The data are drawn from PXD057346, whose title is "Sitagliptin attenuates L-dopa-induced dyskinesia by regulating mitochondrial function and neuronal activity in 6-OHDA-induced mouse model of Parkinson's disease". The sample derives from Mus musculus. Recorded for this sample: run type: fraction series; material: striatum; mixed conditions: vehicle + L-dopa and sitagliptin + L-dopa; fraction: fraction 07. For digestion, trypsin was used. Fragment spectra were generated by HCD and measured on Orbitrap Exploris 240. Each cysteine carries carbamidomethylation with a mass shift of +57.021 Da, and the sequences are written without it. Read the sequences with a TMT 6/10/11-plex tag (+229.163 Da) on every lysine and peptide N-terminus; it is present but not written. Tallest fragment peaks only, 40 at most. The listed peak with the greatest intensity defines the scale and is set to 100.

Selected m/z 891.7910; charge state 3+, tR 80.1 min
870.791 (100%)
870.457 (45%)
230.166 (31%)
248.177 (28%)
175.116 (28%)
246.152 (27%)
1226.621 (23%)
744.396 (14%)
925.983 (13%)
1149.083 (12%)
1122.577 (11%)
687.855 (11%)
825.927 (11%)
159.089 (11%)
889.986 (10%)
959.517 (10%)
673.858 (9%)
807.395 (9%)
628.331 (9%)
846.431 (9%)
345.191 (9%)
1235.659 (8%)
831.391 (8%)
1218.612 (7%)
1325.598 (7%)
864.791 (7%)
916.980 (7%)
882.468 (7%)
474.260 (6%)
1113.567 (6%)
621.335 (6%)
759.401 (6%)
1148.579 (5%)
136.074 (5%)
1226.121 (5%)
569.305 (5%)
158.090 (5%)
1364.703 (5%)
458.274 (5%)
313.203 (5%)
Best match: M(ox)ASSSGEGKELYLSWVVEAR
Confidence: 99%
Modifications: oxidation on M1 | Theoretical neutral mass: 2672.3885 Da | Explained intensity: 63% | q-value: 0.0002 | Protein's organism: Mus musculus | Order taken from the database: S3-E7, G8-K9, W15-V16, V17-E18
Annotation: 136.07 immonium Y, 158.09 y1-NH3, 159.09 immonium W, 175.12 y1, 230.17 whole tag, 246.15 y2, 474.26 y4, 759.40 y6, 831.39 b7-CH4SO, 846.43 y7, 870.46 precursor-CH4SO+++, 870.79 precursor-CH4SO+++ 13C, 889.99 y13++, 959.52 y8, 1113.57 y18++, 1122.58 y9, 1149.08 y19++, 1235.66 y10, 1364.70 y11